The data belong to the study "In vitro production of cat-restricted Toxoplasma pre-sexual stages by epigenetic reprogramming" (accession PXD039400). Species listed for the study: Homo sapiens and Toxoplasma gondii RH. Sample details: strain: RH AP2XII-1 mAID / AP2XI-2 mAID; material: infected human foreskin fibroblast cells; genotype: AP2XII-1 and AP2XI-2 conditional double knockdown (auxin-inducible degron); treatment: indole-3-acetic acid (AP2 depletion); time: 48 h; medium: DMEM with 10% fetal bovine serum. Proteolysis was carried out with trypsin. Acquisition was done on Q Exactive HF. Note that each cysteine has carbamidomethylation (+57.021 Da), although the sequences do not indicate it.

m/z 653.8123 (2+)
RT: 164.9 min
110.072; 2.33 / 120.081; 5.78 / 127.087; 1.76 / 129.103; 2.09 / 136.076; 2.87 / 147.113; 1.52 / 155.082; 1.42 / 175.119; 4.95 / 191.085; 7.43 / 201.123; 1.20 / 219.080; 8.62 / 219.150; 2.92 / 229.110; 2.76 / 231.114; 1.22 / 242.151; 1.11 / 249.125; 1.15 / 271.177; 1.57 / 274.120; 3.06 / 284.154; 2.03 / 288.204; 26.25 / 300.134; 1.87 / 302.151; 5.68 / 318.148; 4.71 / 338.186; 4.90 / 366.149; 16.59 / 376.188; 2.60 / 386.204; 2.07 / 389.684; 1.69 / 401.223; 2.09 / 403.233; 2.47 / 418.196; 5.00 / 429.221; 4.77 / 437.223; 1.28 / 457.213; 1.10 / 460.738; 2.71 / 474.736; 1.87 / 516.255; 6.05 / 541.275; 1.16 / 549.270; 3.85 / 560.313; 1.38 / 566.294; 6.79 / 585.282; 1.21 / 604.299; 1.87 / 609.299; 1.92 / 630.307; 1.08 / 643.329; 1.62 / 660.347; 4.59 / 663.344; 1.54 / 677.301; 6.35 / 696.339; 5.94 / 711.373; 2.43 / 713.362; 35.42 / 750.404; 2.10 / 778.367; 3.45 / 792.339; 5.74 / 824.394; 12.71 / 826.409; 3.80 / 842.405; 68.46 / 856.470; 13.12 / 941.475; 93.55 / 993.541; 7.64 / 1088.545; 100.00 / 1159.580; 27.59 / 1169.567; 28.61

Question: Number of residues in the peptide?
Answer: A total of 10 residues.

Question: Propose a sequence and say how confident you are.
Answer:
1. M(+15.99)AFVEFYDLR 0.99

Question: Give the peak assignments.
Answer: immonium F = 120.08 | immonium Y = 136.08 | b2-CH4SO = 155.08 | y1 = 175.12 | a2 = 191.09 | b2 = 219.08 | y2-NH3 = 271.18 | y2 = 288.20 | b3-CH4SO = 302.15 | b3 = 366.15 | FVE internal = 376.19 | y3-NH3 = 386.20 | b4-CH4SO = 401.22 | y3 = 403.23 | y4-NH3 = 549.27 | y4 = 566.29 | y5-NH3 = 696.34 | y5 = 713.36 | y6-H2O = 824.39 | y6 = 842.41 | y7 = 941.48 | y8 = 1088.55 | y9 = 1159.58

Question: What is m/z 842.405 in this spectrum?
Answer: The peak at m/z 842.405 is the ion y6, which here means the last 6 residues (EFYDLR), charge 1+.

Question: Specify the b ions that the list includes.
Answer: b2 and b3.